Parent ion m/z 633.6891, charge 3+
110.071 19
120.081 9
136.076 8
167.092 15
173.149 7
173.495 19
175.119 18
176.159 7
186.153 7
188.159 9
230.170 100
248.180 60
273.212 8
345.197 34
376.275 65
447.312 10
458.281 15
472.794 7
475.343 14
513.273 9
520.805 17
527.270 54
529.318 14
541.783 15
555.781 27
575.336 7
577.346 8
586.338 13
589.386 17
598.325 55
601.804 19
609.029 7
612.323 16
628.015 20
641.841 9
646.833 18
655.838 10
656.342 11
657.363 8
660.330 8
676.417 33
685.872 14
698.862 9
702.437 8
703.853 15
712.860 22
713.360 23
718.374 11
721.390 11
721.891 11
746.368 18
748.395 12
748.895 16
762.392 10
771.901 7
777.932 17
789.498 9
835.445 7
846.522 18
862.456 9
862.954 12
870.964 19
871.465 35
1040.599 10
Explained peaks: 376.275 is y1 +K[TMT6plex], 475.343 is y2 +V, 589.386 is y3 +N, 676.417 is y4 +S, 789.498 is y5 +L, 846.522 is y6 +G, 1040.599 is y7 +H[Carbamidomethyl], 520.805 is y7++, 577.346 is y8++ +I, 657.363 is y9++ +C[Carbamidomethyl], 685.872 is y10++ +G, 721.390 is y11++ +A, 777.932 is y12++ +L, 345.197 is b1 +[TMT6plex]-D, 458.281 is b2 +L, 529.318 is b3 +A, 586.338 is b4 +G, 746.368 is b5 +C[Carbamidomethyl], 527.270 is b7++ +IH[Carbamidomethyl], 555.781 is b8++ +G, 612.323 is b9++ +L, 655.838 is b10++ +S, 712.860 is b11++ +N, 762.392 is b12++ +V, 646.833 is b10-H2O++, 703.853 is b11-H2O++, 718.374 is a5, 628.015 is parent-NH3+++, 110.071 is immonium H, 230.170 is tag ion, 656.342 is b10++ iso1, 713.360 is b11++ iso1, 721.891 is y11++ iso1
What it could be: {"[TMT6plex]-DLAGC[Carbamidomethyl]IH[Carbamidomethyl]GLSNVK[TMT6plex]": "very likely"}
PTMs: a TMT 6/10/11-plex tag on the N-terminus, carbamidomethylation on C5, carbamidomethylation on H7 and a TMT 6/10/11-plex tag on K13
Calculated mass: 1898.0450 Da
Bonds covered: 12 of 12
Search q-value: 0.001
Observed mass: 1898.045 Da
Residues the ladder does not order: none

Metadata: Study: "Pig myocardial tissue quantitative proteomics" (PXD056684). Sample from Sus scrofa domesticus. Proteolytic enzyme: trypsin. Instrument and fragmentation method: Orbitrap Fusion, HCD.